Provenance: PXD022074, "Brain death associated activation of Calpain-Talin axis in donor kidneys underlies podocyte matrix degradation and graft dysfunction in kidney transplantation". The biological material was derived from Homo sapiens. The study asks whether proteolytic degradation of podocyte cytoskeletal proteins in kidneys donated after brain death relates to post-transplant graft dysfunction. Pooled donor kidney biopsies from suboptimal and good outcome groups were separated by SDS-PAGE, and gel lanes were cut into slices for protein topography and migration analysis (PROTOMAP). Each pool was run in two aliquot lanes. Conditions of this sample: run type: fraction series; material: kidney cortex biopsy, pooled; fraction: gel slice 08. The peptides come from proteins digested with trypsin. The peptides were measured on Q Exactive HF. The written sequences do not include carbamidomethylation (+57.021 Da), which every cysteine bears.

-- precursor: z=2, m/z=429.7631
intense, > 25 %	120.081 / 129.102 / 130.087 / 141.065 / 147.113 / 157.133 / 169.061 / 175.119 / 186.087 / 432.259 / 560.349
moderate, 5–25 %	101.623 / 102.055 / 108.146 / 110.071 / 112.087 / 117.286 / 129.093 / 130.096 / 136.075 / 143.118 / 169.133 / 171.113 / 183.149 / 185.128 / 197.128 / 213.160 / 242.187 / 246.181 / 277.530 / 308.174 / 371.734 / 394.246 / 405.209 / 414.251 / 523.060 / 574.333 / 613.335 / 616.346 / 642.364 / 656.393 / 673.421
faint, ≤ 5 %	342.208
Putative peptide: ANIKWVK, 99%
Molecular formula: C41H67N11O9
Theoretical neutral mass: 857.5123 Da
Precursor error: -0.8 ppm
Share of listed intensity explained: 45%
Cleavages seen: 6 of 6
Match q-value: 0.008
Ions assigned:
- 147.11: y1
- 246.18: y2
- 432.26: y3
- 560.35: y4
- 394.25: y6(2+)
- 186.09: b2
- 613.34: b5
- 129.10: y1-H2O
- 130.09: y1-NH3
- 414.25: y3-H2O
- 169.06: b2-NH3